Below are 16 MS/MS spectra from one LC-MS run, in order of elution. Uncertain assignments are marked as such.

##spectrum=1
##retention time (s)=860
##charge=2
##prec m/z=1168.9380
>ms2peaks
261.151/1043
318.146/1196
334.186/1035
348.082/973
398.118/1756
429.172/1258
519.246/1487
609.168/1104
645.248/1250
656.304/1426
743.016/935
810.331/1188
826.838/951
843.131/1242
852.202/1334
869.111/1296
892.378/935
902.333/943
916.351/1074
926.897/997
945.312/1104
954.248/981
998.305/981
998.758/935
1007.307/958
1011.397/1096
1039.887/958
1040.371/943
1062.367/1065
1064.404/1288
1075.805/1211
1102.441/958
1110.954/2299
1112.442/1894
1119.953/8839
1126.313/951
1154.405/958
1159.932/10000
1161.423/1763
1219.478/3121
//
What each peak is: precursor-H2O²⁺ at 1159.932; precursor-H3PO4²⁺ at 1119.953; y11 at 1219.478; y5 at 519.246; y6 at 656.304; y20²⁺ at 1039.887; y16-H3PO4²⁺ at 826.838; b9 at 902.333
Candidate: EEEAAGGEEESPDSS[+79.9663]PHGEASR (confidence 65%) or EEEAAGGEEESPDS[+79.9663]SPHGEASR (confidence 20%)
The fragments leave the site open.

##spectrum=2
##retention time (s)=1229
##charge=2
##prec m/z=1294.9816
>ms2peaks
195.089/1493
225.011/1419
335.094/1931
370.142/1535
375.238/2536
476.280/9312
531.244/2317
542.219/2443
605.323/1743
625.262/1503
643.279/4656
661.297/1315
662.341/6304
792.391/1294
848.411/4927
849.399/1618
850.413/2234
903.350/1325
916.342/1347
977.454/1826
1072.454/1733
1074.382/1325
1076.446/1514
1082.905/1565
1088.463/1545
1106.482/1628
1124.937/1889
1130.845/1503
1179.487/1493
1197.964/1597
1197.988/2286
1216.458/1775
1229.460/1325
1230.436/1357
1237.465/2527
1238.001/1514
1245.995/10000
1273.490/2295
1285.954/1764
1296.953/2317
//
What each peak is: precursor-H3PO4²⁺ at 1245.995; y4 at 476.280; y6 at 662.341; y8 at 848.411; b7-NH3 at 643.279; y3 at 375.238; b6-NH3 at 542.219; y11 at 1273.490; y22-H3PO4²⁺ at 1124.937; y9 at 977.454; precursor-H2O²⁺ at 1285.954; y5 at 605.323; y10 at 1106.482; b4-NH3 at 370.142; y17-H3PO4²⁺ at 916.342; y23-NH3²⁺ at 1229.460
Candidate: NQSGATTSS[+79.9663]GDTES[+79.9663]EEGEGETTVR (confidence 35%) or NQSGATTS[+79.9663]SGDTES[+79.9663]EEGEGETTVR (confidence 20%) or NQSGATTSSGDT[+79.9663]ES[+79.9663]EEGEGETTVR (confidence 10%) or NQS[+79.9663]GATTSSGDTES[+79.9663]EEGEGETTVR (confidence 5%)
The fragments leave the site open.

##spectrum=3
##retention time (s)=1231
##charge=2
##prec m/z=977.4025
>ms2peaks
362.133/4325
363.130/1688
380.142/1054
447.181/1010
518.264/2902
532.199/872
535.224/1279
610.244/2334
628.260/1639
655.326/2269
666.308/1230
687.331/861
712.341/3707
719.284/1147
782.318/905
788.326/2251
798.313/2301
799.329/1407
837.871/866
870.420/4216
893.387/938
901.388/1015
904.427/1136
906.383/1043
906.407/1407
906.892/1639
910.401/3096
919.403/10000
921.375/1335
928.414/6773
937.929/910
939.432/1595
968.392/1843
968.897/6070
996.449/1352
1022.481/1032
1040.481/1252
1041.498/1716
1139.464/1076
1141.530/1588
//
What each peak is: precursor-H3PO4²⁺ at 928.414; precursor-NH3²⁺ at 968.897; b3-H2O at 362.133; y8 at 870.420; y6 at 712.341; y4 at 518.264; b5-H2O at 610.244; b7-H2O at 798.313; y5 at 655.326; precursor-H2O²⁺ at 968.392; b5 at 628.260; y9-H3PO4 at 939.432; y11-H3PO4 at 1141.530; y10-H3PO4 at 1040.481; b3 at 380.142
Candidate: YSEFTSTTS[+79.9663]GTGHNQTR (confidence 95%)
Chemical formula: C77H117N24O34P
Explained intensity: 52%

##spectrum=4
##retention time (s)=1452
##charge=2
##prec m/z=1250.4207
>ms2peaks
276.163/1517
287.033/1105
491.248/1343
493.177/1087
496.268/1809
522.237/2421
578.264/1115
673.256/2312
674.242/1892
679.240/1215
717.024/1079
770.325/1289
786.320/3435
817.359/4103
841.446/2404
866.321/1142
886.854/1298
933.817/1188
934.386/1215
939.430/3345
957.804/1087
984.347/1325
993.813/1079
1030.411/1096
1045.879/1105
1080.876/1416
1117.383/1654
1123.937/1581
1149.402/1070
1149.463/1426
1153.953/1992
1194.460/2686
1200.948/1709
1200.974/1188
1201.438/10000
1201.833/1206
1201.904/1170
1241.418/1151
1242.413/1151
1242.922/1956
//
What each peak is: precursor-H3PO4²⁺ at 1201.438; y7 at 817.359; b8-H3PO4 at 786.320; y4 at 522.237; y2 at 276.163; y17²⁺ at 984.347; y11²⁺ at 679.240; precursor-H2O²⁺ at 1241.418
Candidate: NESSDS[+79.9663]ALGDSES[+79.9663]EDTGHDMTR (confidence 25%) or NESSDSALGDS[+79.9663]ES[+79.9663]EDTGHDMTR (confidence 20%) or NESSDS[+79.9663]ALGDS[+79.9663]ESEDTGHDMTR (confidence 15%) or NESS[+79.9663]DSALGDSES[+79.9663]EDTGHDMTR (confidence 10%)
The fragments leave the site open.

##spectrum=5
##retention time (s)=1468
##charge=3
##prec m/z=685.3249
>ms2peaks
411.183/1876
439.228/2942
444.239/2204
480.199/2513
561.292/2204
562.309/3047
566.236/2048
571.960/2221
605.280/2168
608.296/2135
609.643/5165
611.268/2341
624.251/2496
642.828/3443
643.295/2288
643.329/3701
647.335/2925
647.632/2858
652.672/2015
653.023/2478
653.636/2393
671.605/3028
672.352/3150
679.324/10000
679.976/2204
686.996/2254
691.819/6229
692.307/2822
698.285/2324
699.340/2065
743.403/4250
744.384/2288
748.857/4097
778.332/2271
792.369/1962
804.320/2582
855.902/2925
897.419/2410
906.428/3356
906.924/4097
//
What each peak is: precursor-H2O³⁺ at 679.324; y12²⁺ at 691.819; y16²⁺ M+1 at 906.924; y12-H3PO4²⁺ M+1 at 643.329; y12-H3PO4²⁺ at 642.828; y16²⁺ at 906.428; b6 at 672.352; b12²⁺ at 647.335; y15²⁺ at 855.902; y17³⁺ at 647.632; y16-H2O²⁺ at 897.419; y11²⁺ at 643.295; precursor-H3PO4³⁺ at 652.672
Candidate: LETQSLPSRSPPGT[+79.9663]PNHR (confidence 40%) or LETQSLPSRS[+79.9663]PPGTPNHR (confidence 35%) or LETQSLPS[+79.9663]RSPPGTPNHR (confidence 15%)
The fragments leave the site open.

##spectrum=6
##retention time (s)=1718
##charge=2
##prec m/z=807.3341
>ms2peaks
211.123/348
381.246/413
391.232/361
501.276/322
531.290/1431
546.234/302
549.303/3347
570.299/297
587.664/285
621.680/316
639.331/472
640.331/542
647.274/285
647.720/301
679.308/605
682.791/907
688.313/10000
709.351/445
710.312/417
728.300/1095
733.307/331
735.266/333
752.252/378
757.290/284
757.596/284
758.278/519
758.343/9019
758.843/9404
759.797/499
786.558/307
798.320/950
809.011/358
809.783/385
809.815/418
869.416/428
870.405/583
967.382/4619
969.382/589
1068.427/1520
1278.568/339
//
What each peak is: y12²⁺ at 688.313; precursor-H3PO4²⁺ M+1 at 758.843; precursor-H3PO4²⁺ at 758.343; y8 at 967.382; b6-H3PO4 at 549.303; y9 at 1068.427; precursor-H2O²⁺ at 798.320; y12-H2O²⁺ at 679.308; y12-H3PO4²⁺ at 639.331; y8-H3PO4 at 869.416; y11 at 1278.568; y4 at 501.276; b5 at 546.234; y5-H3PO4 at 570.299; b6 at 647.274
Candidate: GT[+79.9663]PPLTPSDS[+79.9663]PQTR (confidence 85%)
Chemical formula: C61H102N18O29P2
Explained intensity: 78%

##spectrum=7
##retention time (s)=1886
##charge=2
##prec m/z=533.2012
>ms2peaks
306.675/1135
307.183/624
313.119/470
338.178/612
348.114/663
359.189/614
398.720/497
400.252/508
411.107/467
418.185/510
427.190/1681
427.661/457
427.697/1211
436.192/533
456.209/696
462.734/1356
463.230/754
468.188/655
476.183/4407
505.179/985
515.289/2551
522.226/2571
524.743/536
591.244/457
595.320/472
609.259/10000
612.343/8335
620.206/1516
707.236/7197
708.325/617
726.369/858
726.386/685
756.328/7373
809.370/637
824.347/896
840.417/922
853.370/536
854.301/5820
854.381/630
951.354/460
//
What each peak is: y5-H3PO4 at 609.259; y6-H3PO4 at 756.328; y5 at 707.236; y6 at 854.301; y7²⁺ at 476.183; y4-H3PO4 at 522.226; y7-H3PO4²⁺ at 427.190; y4 at 620.206; y3 at 505.179; y2 at 338.178; y7-H3PO4 at 853.370; y7 at 951.354; y6²⁺ at 427.661
Candidate: GGPFSDS[+79.9663]YR (confidence 99%)
Chemical formula: C43H61N12O18P
Explained intensity: 61%

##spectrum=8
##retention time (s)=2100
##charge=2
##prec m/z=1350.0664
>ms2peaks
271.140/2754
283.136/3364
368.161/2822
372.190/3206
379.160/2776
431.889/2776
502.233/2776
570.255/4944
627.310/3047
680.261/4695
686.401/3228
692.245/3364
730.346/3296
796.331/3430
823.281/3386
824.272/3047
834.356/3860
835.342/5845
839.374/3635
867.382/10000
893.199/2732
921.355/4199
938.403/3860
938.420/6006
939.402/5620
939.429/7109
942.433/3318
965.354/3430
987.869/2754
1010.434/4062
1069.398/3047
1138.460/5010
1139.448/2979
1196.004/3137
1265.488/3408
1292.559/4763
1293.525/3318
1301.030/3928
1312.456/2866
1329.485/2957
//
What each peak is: b9-H3PO4 at 867.382; b10-H3PO4 M+1 at 939.429; b10-H3PO4 at 938.420; b6-H3PO4 at 570.255; y6 at 680.261; y9 at 921.355; y8 at 834.356; b9 at 965.354; y12 at 1265.488; b4 at 372.190; b3 at 271.140
Candidate: AAQTES[+79.9663]PAEAPSLTQESSPGSMDGDR (confidence 80%)

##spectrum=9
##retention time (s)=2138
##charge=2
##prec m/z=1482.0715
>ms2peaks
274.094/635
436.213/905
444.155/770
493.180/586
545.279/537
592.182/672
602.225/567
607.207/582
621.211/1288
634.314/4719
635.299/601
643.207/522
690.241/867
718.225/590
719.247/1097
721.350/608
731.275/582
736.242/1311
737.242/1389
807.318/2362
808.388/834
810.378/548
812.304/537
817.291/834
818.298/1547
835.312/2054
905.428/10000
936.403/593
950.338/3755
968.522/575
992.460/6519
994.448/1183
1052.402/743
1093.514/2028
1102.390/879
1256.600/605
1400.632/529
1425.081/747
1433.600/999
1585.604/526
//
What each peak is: y9 at 905.428; y10 at 992.460; y6 at 634.314; b9 at 950.338; a8 at 807.318; b8 at 835.312; y11 at 1093.514; b7 at 736.242; b6 at 621.211; y4 at 436.213; y8 at 808.388; b8-H2O at 817.291; y7 at 721.350; b7-H2O at 718.225
Candidate: SGSMEEDVDTS[+79.9663]PGGDYYTSPSSPTSSSR (confidence 80%) or SGSMEEDVDT[+79.9663]SPGGDYYTSPSSPTSSSR (confidence 5%)
The fragments leave the site open.

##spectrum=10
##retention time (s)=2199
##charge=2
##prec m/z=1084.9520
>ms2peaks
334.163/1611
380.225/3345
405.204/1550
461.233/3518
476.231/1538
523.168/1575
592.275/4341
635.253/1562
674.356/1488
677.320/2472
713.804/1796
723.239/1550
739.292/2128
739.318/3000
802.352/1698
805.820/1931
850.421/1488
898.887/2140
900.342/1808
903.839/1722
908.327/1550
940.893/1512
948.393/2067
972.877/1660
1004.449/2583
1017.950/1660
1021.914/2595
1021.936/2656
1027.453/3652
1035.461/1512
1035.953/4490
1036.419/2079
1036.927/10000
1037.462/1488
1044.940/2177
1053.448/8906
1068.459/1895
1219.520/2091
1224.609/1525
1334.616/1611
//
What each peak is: precursor-H3PO4²⁺ at 1035.953; y6 at 592.275; y5 at 461.233; y7 at 739.318; b12-H3PO4 at 1219.520; b8-NH3 at 802.352; y10-NH3 at 1037.462
Candidate: KSSLDSNSS[+79.9663]EMAIM[+15.9949]MGADAK (confidence 25%) or KSSLDS[+79.9663]NSSEMAIM[+15.9949]MGADAK (confidence 10%) or KSSLDSNS[+79.9663]SEMAIM[+15.9949]MGADAK (confidence 5%) or KS[+79.9663]SLDSNSSEMAIM[+15.9949]MGADAK (confidence 5%)
The fragments leave the site open.

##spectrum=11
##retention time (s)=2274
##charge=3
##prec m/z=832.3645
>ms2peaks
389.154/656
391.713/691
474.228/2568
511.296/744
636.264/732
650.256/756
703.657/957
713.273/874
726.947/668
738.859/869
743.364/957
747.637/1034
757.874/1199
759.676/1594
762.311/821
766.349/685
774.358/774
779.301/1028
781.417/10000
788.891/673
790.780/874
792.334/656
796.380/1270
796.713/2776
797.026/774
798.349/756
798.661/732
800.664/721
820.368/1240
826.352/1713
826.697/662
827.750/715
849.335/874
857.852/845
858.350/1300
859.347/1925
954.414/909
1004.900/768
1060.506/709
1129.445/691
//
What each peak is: no ion series assigned
Candidate: no peptide assigned

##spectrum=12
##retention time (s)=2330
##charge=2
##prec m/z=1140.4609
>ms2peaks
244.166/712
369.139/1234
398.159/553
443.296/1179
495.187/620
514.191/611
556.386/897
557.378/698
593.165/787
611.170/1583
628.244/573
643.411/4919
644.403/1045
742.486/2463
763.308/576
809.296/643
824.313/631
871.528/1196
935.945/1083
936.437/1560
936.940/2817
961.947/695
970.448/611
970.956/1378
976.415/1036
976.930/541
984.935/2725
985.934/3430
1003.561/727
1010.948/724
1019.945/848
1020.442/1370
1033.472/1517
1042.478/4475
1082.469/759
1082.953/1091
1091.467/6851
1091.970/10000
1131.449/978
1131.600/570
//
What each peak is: precursor-H3PO4²⁺ M+1 at 1091.970; precursor-H3PO4²⁺ at 1091.467; y6 at 643.411; y18²⁺ at 984.935; y7 at 742.486; b6 at 611.170; y8 at 871.528; y4 at 443.296; y18-H3PO4²⁺ at 935.945; y18-NH3²⁺ at 976.415; precursor-H2O²⁺ at 1131.449; y5 at 556.386; b6-H2O at 593.165; y2 at 244.166; y10 at 1131.600; b5-H3PO4 at 398.159
Candidate: SGS[+79.9663]PSDNS[+79.9663]GAEEMEVSLAKPK (confidence 45%) or S[+79.9663]GSPSDNS[+79.9663]GAEEMEVSLAKPK (confidence 30%) or SGS[+79.9663]PS[+79.9663]DNSGAEEMEVSLAKPK (confidence 10%) or S[+79.9663]GSPS[+79.9663]DNSGAEEMEVSLAKPK (confidence 10%)
The fragments leave the site open.

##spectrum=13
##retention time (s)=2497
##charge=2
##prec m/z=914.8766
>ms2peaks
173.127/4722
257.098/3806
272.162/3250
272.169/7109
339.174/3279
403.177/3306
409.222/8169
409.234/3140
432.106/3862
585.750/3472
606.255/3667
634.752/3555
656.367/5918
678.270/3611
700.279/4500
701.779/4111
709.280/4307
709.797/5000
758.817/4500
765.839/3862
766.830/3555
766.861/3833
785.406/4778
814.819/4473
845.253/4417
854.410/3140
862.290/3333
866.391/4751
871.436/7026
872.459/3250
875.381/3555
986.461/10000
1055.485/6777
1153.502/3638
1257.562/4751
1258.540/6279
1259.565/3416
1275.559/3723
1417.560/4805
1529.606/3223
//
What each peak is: y8 at 986.461; y2 at 272.169; y7 at 871.436; y9-H3PO4 at 1055.485; y12-H3PO4 at 1417.560; y11-H3PO4 at 1257.562; a2 at 173.127; y13²⁺ at 814.819; y12-H3PO4²⁺ at 709.280; y13-H3PO4²⁺ at 765.839; y11²⁺ at 678.270; y10²⁺ at 634.752; y10-H3PO4²⁺ at 585.750; y3 at 409.234; y7-NH3 at 854.410
Candidate: SILC[+57.0215]SDS[+79.9663]DSEVFHPR (confidence 98%)
Chemical formula: C73H114N21O30PS
Explained intensity: 42%

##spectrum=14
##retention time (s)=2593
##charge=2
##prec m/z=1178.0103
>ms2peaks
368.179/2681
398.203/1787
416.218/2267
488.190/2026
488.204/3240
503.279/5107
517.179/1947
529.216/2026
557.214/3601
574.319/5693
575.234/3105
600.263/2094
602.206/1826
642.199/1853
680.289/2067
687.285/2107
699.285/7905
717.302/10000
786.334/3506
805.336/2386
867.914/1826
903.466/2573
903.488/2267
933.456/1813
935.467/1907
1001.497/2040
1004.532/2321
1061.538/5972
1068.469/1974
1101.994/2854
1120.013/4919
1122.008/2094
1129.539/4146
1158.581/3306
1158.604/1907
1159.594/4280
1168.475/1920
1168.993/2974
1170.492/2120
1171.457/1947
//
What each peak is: b8 at 717.302; b8-H2O at 699.285; y11 at 1061.538; y6 at 574.319; y5 at 503.279; b6-H2O at 557.214; b9-H2O at 786.334; b5 at 488.204; b6 at 575.234; precursor-H2O²⁺ at 1168.993; y10 at 1004.532; y9 at 903.488; y22-NH3²⁺ at 1068.469; y12 at 1158.604
Candidate: SDDGLSAASS[+79.9663]PEPGTSELAGEGLK (confidence 70%) or SDDGLSAAS[+79.9663]SPEPGTSELAGEGLK (confidence 20%)
The fragments leave the site open.

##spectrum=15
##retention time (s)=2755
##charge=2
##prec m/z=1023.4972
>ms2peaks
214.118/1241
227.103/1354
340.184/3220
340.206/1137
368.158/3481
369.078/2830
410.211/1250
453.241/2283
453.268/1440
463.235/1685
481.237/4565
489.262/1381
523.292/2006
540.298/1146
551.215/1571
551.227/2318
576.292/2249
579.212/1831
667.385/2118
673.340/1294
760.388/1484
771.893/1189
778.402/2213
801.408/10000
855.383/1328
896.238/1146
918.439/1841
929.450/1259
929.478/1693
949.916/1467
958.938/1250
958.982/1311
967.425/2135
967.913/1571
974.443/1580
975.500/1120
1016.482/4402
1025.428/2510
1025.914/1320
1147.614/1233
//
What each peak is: y8 at 801.408; b5-H3PO4 at 481.237; b4-H3PO4 at 368.158; b3 at 369.078; y6 at 576.292; b8-H3PO4 at 778.402; b5 at 579.212; a5 at 551.215; y5 at 489.262; y9 at 929.450; b11-H3PO4 at 1147.614
Candidate: S[+79.9663]NSPLPSIQLQPQSPSASK (confidence 55%) or SNS[+79.9663]PLPSIQLQPQSPSASK (confidence 30%)
The fragments leave the site open.

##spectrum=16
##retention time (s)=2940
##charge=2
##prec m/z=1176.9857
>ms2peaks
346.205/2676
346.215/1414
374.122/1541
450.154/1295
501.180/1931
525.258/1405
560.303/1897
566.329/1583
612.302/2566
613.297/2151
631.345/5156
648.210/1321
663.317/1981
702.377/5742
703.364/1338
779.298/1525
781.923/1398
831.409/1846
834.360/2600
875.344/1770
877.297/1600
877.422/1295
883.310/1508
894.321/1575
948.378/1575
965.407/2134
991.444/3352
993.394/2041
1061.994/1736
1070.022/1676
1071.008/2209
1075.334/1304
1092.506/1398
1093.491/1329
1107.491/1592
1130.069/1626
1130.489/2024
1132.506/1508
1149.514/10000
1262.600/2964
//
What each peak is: y11 at 1149.514; y7 at 702.377; y6 at 631.345; y9 at 991.444; y12 at 1262.600; y3 at 346.205; b6-H3PO4 at 612.302; b9-H3PO4 at 993.394; y5 at 560.303; y8 at 831.409; b8-H3PO4 at 894.321; b7-H3PO4 at 779.298; y11-NH3 at 1132.506; y10 at 1092.506
Candidate: DVIS[+79.9663]NTS[+79.9663]DVIGTC[+57.0215]EAADVAQK (confidence 65%) or DVISNT[+79.9663]S[+79.9663]DVIGTC[+57.0215]EAADVAQK (confidence 25%) or DVIS[+79.9663]NT[+79.9663]SDVIGTC[+57.0215]EAADVAQK (confidence 10%)
The fragments leave the site open.

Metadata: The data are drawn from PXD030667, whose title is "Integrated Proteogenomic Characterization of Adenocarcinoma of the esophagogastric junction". Species sampled: Homo sapiens. Proteogenomic study of adenocarcinoma of the esophagogastric junction (AEG), profiling the proteome and phosphoproteome of tumor tissues and paired normal adjacent tissues from 103 untreated patients. Tumor versus normal differences and proteomic subtypes of tumors were examined. Digest: trypsin. MS instrument: autoflex.